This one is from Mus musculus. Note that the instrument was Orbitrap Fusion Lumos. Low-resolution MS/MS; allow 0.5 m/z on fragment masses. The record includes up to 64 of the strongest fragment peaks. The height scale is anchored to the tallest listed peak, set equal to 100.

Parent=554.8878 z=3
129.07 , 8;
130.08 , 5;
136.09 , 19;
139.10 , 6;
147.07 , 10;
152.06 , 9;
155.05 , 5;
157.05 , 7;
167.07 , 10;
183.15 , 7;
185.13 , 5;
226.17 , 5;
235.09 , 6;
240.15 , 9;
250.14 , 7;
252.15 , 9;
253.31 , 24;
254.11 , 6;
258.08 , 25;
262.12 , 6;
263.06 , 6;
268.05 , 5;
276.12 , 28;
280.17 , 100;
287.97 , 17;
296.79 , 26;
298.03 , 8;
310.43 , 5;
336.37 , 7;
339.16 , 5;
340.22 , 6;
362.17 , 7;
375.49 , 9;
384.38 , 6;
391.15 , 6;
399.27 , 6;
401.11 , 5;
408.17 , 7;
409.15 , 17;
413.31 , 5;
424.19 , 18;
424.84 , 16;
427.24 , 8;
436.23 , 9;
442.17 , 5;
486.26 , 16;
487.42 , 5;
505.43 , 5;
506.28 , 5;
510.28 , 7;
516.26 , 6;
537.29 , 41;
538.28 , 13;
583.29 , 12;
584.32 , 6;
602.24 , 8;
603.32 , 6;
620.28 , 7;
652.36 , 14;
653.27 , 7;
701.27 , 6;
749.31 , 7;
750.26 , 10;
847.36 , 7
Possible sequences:
1. S[Phospho]PSLS[Phospho]PSPPS[Phospho]PIEK (weak)
2. SPS[Phospho]LS[Phospho]PSPPS[Phospho]PIEK (very weak)
3. SPSLS[Phospho]PS[Phospho]PPS[Phospho]PIEK (very weak)
4. S[Phospho]PSLSPS[Phospho]PPS[Phospho]PIEK (very weak)
These differ only in where the modification sits.
Source protein: Microtubule-associated protein 1B (Map1b, P14873); Position in protein: 1251-1264; Taxon: Mus musculus; Observed mass: 1661.642 Da
Matched peaks for the leading candidate:
147.07,y1
276.12,y2
486.26,y4
750.26,y6
847.36,y7
424.19,y7++
516.26,y9++
129.07,y1-H2O
258.08,y2-H2O
652.36,y6-H3PO4
749.31,y7-H3PO4
167.07,b2-H3PO4
408.17,b8-H3PO4++
375.49,y7-H3PO4++ or y6++
487.42,y4 isotope